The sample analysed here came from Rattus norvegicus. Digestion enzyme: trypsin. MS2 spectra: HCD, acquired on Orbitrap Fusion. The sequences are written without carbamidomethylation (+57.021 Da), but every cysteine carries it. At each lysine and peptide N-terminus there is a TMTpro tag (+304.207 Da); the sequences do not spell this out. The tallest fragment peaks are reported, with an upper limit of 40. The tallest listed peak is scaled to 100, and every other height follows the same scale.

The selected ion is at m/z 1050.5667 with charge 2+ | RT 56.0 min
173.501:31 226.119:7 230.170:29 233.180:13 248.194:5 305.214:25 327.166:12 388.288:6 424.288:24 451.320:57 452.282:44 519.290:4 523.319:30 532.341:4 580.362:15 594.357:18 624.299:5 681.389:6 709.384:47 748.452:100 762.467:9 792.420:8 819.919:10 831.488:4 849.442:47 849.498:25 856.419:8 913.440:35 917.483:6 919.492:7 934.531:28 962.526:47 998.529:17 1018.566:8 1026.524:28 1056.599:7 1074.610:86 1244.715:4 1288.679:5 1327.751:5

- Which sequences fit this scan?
  1) FAADM[+15.9949]GIPQTPAEK [0.99]

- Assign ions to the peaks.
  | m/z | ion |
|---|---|
| 226.119 | int PQ |
| 305.214 | cleaved tag |
| 327.166 | int PQT |
| 424.288 | a1+ |
| 451.320 | y1+ |
| 452.282 | b1+ |
| 523.319 | b2+ |
| 580.362 | y2+ |
| 594.357 | b3+ |
| 624.299 | int PQTPAE |
| 681.389 | a4+ |
| 709.384 | b4+ |
| 748.452 | y4+ |
| 792.420 | b5-CH4SO+ |
| 831.488 | y5-H2O+ |
| 849.442 | b6-CH4SO+ |
| 849.498 | y5+ |
| 856.419 | b5+ |
| 913.440 | b6+ |
| 962.526 | b7-CH4SO+ |
| 998.529 | a7+ |
| 1018.566 | precursor-CH4SO++ |
| 1026.524 | b7+ |
| 1056.599 | y7-H2O+ |
| 1074.610 | y7+ |
| 1244.715 | y9+ |
| 1288.679 | b10-CH4SO+ |
| 1327.751 | y10-CH4SO+ |

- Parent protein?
  Isoaspartyl peptidase/L-asparaginase (Asrgl1, Q8VI04), residues 148 to 161.

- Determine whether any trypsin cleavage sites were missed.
  None present.